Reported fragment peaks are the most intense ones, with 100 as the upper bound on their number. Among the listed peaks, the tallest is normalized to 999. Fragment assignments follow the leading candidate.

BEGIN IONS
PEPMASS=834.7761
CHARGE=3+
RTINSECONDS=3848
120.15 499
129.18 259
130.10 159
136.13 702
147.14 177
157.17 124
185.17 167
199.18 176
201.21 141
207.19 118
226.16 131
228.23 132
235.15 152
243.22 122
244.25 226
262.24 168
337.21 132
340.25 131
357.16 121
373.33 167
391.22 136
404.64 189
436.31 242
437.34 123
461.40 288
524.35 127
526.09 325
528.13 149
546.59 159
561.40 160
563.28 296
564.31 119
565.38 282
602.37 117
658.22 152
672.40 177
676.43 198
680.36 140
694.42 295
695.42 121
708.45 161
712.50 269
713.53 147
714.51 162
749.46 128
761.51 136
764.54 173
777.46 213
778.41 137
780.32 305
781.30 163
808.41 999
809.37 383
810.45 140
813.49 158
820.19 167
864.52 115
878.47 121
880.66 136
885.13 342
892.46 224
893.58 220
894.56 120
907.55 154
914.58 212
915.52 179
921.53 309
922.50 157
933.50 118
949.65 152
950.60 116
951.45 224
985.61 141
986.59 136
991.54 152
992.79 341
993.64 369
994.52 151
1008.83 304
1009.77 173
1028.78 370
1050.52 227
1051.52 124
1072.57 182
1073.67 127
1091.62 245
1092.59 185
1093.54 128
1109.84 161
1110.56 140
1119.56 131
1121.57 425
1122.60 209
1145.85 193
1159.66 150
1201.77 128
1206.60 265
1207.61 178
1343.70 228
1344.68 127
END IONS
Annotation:
120.15  imm(F)
147.14  y1
157.17  a2
185.17  b2
373.33  y3
528.13  b5
672.40  b12(2+)
694.42  y6-H2O
695.42  y6-H2O M+1
712.50  y6
713.53  y6 M+1
714.51  b6
813.49  y7 or b7
914.58  y8
951.45  b9-H2O
985.61  y9
1008.83  b19(2+)
1072.57  y10
1073.67  y10 M+1
1159.66  y11 or y21(2+)
1343.70  b12
1344.68  b12 M+1
Top candidate: ALPDME[Carbamidomethyl]VVGLNFSSATTPELLLK
Assignment confidence: 30%
Also possible: [Carbamidomethyl]-ALPDMEVVGLNFSSATTPELLLK, probability 10%; ALPD[Carbamidomethyl]MEVVGLNFSSATTPELLLK, probability 10%
Same sequence; the site is what is uncertain.

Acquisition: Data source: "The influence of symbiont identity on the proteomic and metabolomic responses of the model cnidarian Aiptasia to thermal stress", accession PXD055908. Organism of origin: Exaiptasia diaphana. Conditions of this sample: material: host tissue fraction (symbionts removed). The protease here was trypsin. Note that the data were acquired on Orbitrap Fusion Lumos with HCD fragmentation. The fragment scans are low resolution (about ±0.5 m/z).